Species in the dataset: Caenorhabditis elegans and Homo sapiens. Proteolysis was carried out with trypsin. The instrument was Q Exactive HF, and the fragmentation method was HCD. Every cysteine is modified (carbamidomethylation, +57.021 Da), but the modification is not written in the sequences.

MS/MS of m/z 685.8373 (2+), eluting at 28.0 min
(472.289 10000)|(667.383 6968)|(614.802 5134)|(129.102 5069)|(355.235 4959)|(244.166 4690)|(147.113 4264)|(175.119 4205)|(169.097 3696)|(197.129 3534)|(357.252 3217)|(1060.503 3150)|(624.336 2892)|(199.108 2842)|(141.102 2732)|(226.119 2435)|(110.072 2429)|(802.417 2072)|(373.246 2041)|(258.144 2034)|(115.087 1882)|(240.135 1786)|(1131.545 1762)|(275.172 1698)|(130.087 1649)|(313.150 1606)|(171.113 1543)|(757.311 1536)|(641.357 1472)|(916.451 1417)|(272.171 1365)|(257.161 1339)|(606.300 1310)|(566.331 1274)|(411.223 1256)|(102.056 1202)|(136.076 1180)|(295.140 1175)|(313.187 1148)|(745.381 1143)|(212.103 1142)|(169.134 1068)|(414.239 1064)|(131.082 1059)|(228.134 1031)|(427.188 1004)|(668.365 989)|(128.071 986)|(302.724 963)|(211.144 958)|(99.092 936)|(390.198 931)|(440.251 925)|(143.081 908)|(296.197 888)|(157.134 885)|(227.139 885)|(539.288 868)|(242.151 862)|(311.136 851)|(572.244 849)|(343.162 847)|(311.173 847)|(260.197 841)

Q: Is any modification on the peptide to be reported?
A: Modifications to report: none.

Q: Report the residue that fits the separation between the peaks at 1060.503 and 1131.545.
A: gap=71.042; residue=alanine (A); residue mass=71.037

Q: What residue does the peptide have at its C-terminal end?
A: The residue is arginine (R).

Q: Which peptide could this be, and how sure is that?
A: AAPAGSNGSADPTVR
Match confidence: confident
Lower-ranked matches: nothing close

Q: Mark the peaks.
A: [(175.119, "y1"), (472.289, "y4"), (745.381, "y7"), (916.451, "y9"), (1060.503, "y11"), (1131.545, "y12"), (614.802, "y13^2"), (143.081, "b2"), (240.135, "b3"), (311.173, "b4"), (257.161, "y2-NH3"), (115.087, "a2"), (226.119, "internal PAG"), (313.150, "internal PAGS")]

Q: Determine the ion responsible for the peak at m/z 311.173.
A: m/z: 311.173 | Ion: b4 | Description: the first 4 residues (AAPA), charge 1+

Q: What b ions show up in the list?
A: b2, b3 and b4.

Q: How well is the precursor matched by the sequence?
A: The mass error is +1.1 ppm, as the calculated m/z is 685.8366.

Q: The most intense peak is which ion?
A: The identity of the m/z 472.289 peak is y4: the last 4 residues (PTVR), charge 1+.